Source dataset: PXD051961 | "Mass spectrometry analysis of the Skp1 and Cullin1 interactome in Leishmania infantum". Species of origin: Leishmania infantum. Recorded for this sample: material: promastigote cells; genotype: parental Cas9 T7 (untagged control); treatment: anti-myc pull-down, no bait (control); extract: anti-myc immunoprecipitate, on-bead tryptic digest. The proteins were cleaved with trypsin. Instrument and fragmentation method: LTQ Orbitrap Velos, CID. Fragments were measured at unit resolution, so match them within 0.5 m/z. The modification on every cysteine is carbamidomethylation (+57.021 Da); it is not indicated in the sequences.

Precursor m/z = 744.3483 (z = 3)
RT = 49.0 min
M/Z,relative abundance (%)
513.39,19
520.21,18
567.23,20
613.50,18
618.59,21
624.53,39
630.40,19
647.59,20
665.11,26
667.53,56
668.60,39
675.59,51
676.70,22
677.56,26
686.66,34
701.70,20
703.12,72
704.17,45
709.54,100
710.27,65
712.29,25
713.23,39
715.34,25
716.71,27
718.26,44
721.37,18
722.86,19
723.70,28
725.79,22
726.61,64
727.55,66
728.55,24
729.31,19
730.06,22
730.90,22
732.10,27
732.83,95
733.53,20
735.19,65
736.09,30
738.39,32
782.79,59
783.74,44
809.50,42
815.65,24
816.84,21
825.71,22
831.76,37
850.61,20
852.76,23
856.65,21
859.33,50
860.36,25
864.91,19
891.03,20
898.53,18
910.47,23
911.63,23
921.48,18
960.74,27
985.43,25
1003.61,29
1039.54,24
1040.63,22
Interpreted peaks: 520.21 = y4+, 667.53 = y5+, 738.39 = y6+, 809.50 = y7+, 859.33 = y15++, 782.79 = b14++, 856.65 = b15++, 703.12 = b12-H2O++
Rank 1: LWNTEQGYESTLAAFEESR
How sure: 90%
Modified residues: none
Chemical formula: C98H143N25O35
Calculated mass: 2230.0178 Da
Intensity explained: 17%
Bonds covered: 5 of 18
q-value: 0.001
Measured neutral mass: 2230.023 Da